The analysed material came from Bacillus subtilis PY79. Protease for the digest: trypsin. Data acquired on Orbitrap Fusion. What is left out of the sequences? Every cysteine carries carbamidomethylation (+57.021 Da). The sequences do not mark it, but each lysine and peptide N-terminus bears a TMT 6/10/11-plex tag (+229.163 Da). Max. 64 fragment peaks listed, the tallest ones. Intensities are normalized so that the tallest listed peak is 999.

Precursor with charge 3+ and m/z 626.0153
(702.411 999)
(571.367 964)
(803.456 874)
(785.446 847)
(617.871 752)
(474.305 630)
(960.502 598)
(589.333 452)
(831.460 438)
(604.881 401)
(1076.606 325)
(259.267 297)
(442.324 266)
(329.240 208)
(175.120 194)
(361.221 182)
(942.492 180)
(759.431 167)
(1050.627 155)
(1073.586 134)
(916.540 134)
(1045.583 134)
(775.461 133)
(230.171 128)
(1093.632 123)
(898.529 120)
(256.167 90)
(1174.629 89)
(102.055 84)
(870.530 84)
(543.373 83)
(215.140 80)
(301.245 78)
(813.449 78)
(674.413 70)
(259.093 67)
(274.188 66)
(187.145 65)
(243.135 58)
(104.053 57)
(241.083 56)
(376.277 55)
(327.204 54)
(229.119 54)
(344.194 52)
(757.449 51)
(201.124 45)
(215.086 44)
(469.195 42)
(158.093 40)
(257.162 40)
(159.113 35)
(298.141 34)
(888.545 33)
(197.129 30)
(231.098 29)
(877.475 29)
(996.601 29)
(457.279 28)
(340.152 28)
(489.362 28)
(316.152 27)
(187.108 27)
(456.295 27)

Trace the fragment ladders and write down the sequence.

The neutral mass calculated from the precursor m/z 626.0153 and charge 3+ is 1875.024 Da.

The y series is read from the C-terminus and starts from water plus a proton (19.018):
y1 175.120: +156.102 = R
y2 274.188: +99.068 = V
y3 361.221: +87.033 = S
y4 474.305: +113.084 = L/I
y5 589.333: +115.028 = D
y7 831.460: +242.127 = perhaps E + L/I (order unknown)
y8 960.502: +129.042 = E
y9 1073.586: +113.084 = L/I
From the last y ion up to MH+: 802.45 = an unread stretch

Beginning at a proton (1.007), read the b ions from the N-terminus:
b1 329.240: +328.233 = V with the terminal +229.16
b2 442.324: +113.084 = L/I
b3 571.367: +129.043 = E
b4 702.411: +131.044 = M
b5 803.456: +101.045 = T
b6 916.540: +113.084 = L/I
b7 1045.583: +129.043 = E
b8 1174.629: +129.046 = E

From b 1174.629, y 589.333 and the neutral mass: 113.08 = L/I

Answer: the peptide is VLEMTIEELDLSVR, with calculated mass 1875.023 Da. The masses do not tell L from I, so that choice is not read from the ladders.

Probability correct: 0.99
Assignments:
  102.055 imm. E
  104.053 imm. M
  158.093 y1-NH3
  159.113 SV-CO internal
  175.120 y1
  187.108 SV internal
  187.145 TI-CO internal
  197.129 TI-H2O internal
  201.124 LS internal
  215.140 TI internal
  229.119 LD internal
  230.171 cleaved tag
  231.098 EE-CO internal
  241.083 EE-H2O internal
  243.135 LE internal
  257.162 y2-NH3
  259.093 EE internal
  274.188 y2
  298.141 DLS-H2O internal
  301.245 a1
  316.152 DLS internal
  329.240 b1
  344.194 y3-NH3
  361.221 y3
  442.324 b2
  456.295 y4-H2O
  457.279 y4-NH3
  474.305 y4
  543.373 a3
  571.367 b3
  589.333 y5
  674.413 a4
  702.411 b4
  775.461 a5
  785.446 b5-H2O
  803.456 b5
  813.449 y7-H2O
  831.460 y7
  888.545 a6
  898.529 b6-H2O
  916.540 b6
  942.492 y8-H2O
  960.502 y8
  1045.583 b7
  1073.586 y9
  1174.629 b8